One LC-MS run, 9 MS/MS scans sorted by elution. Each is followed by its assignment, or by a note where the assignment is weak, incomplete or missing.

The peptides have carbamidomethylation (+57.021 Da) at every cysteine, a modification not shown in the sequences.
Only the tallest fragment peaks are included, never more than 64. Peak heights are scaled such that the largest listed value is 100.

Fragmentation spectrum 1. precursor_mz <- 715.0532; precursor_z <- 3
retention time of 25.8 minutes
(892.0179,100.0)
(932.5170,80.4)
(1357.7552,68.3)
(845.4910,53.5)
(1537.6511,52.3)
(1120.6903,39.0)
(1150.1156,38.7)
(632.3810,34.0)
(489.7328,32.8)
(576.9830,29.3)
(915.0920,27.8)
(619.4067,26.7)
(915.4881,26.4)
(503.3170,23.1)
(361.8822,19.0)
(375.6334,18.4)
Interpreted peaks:
- 632.38: y5
- 845.49: y8 +GGV
- 932.52: y9 +S
- 1357.76: y14
- 892.02: y18^2+
- 915.49: y9-17
Best candidate: DGTSPTVKPAASVSGGVETVKR (0.60) or another sequence or form (0.40)
Neutral mass: 2142.138 Da

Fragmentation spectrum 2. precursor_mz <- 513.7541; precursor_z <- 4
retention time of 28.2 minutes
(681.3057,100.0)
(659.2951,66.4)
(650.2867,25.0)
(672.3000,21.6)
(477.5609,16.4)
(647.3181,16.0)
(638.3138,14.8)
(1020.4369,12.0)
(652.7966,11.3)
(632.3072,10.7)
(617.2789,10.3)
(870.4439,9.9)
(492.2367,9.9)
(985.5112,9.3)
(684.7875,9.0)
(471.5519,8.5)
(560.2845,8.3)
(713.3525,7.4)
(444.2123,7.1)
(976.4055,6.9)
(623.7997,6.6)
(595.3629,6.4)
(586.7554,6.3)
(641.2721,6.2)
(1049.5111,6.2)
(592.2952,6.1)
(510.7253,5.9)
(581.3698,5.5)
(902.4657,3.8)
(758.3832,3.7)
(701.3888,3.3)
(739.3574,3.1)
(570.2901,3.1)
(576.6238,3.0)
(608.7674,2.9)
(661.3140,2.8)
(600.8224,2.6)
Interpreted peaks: no ion series assigned
Best candidate: no confident match
Neutral mass: 2050.987 Da

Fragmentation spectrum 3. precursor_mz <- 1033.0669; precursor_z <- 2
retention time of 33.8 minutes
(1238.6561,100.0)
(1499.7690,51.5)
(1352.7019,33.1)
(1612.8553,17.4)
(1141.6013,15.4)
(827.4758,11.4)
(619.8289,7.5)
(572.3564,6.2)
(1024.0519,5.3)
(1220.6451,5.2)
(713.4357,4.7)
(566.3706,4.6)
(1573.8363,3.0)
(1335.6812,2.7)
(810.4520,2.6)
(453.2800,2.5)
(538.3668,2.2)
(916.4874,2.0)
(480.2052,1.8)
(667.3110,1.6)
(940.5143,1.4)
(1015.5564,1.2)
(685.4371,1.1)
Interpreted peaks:
- 572.36: y5
- 916.49: y9
- 1141.60: y11 +PQ
- 1238.66: y12 +P
- 619.83: y12^2+
- 1352.70: y13 +N
- 1499.77: y14 +F
- 1612.86: y15 +I
- 940.51: y18^2+ +GPI
- 453.28: b5
- 566.37: b6 +I
- 713.44: b7 +F
- 827.48: b8 +N
- 1220.65: y12-18
- 1335.68: y13-17
- 810.45: b8-17
- 1024.05: parent-18^2+
Best candidate: GKGPIIFNPPQSAADVAQVR (0.90)
Explained intensity: 96%
Neutral mass: 2064.119 Da

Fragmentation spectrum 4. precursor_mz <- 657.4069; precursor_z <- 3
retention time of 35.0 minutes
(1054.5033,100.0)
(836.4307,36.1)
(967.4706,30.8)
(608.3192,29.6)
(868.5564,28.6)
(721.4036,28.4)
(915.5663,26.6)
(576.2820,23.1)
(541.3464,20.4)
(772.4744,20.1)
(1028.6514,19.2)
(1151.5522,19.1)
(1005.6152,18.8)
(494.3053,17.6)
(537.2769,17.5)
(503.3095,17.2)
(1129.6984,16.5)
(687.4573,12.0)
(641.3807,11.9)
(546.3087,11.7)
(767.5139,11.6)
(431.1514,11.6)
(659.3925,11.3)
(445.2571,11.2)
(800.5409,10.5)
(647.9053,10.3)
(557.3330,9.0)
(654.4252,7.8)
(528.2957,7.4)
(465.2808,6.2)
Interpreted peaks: no ion series assigned
Best candidate: unknown
Neutral mass: 1969.199 Da
Seems to contain ions of: YPSMDLAYAAGR, charge 2, m/z 657.82; its peaks: y5 537.28, y6 608.32, y7 721.40, y8 836.43, y9 967.47, y10 1054.50, y11 1151.55

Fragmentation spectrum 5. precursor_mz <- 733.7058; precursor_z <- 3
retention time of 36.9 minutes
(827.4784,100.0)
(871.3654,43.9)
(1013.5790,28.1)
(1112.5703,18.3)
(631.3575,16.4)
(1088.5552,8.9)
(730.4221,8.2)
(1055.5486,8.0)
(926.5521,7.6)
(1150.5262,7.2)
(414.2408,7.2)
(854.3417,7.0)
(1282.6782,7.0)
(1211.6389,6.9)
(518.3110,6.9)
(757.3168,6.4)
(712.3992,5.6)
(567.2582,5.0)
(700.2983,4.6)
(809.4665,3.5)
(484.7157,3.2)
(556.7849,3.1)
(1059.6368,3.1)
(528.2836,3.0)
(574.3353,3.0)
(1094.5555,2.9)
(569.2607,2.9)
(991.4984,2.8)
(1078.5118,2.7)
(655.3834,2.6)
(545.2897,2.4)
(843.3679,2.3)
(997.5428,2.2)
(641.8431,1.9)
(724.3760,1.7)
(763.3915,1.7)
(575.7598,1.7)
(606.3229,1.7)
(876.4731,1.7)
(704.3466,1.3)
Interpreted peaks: no ion series assigned
Best candidate: no reliable match
Neutral mass: 2198.096 Da

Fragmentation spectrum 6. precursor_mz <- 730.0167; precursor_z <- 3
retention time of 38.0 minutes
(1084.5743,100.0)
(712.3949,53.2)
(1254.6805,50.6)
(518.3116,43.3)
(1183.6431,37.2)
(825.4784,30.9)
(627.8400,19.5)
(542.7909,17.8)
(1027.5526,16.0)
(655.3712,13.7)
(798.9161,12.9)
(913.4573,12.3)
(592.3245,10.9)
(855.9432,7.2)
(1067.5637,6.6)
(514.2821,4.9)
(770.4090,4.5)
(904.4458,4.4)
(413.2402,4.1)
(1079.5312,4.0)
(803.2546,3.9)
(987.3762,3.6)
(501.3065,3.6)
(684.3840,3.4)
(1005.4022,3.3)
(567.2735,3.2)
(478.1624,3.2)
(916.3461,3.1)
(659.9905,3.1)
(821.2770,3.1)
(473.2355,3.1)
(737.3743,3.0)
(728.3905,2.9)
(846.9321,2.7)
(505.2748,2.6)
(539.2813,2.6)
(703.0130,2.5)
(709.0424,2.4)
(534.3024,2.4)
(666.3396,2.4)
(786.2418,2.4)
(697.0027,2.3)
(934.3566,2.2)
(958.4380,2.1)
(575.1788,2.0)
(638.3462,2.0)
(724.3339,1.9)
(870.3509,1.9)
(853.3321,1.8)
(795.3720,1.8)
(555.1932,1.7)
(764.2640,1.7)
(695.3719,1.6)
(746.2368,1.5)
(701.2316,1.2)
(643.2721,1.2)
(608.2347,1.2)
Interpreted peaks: no ion series assigned
Best candidate: not identified
Neutral mass: 2187.028 Da

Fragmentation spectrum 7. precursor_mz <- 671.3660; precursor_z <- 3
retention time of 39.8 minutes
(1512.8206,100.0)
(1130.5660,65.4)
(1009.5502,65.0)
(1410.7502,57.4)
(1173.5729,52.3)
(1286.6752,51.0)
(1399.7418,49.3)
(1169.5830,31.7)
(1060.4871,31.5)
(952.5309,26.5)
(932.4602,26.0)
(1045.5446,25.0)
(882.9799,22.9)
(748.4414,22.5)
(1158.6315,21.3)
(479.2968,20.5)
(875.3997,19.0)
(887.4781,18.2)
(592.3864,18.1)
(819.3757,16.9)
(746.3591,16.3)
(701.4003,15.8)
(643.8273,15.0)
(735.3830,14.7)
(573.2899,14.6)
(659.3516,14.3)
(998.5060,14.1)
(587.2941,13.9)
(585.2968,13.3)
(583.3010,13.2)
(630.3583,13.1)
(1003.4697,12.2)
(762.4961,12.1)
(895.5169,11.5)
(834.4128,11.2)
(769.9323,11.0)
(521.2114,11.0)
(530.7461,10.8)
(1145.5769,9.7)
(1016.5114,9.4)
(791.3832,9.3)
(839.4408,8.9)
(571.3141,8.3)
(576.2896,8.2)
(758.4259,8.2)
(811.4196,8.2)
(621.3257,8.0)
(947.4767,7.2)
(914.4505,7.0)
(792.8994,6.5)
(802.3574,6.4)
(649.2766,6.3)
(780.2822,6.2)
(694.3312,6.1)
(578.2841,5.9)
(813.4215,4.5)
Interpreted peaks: no ion series assigned
Best candidate: unassigned
Neutral mass: 2011.076 Da

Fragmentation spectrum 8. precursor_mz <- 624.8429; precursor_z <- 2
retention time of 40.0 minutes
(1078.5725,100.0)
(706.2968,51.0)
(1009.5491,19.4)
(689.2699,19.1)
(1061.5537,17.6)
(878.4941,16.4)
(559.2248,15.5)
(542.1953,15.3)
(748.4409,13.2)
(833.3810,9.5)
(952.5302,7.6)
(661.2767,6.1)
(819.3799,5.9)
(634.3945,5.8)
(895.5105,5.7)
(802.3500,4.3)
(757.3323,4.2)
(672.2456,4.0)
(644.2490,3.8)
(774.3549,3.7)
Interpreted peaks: no ion series assigned
Best candidate: no peptide assigned
Neutral mass: 1247.671 Da

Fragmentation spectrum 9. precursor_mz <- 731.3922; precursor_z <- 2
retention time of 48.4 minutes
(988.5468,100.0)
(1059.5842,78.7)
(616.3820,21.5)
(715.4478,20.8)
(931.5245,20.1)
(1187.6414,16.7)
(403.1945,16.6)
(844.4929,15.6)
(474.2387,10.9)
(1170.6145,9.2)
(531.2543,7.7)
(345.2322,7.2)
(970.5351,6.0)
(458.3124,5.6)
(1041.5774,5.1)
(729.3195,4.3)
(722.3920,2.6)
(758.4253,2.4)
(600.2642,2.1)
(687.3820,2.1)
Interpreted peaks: no ion series assigned
Best candidate: not identified
Neutral mass: 1460.770 Da

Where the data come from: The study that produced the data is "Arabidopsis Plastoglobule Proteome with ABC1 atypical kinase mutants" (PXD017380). organism=Arabidopsis thaliana. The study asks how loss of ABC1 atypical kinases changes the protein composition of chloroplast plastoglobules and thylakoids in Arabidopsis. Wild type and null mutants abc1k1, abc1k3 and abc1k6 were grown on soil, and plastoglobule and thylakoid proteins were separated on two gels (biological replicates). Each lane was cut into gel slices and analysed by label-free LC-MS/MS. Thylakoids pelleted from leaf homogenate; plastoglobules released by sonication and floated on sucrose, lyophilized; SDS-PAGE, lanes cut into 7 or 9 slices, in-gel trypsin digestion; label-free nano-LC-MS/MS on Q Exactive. Enzyme: trypsin. Run on Q Exactive.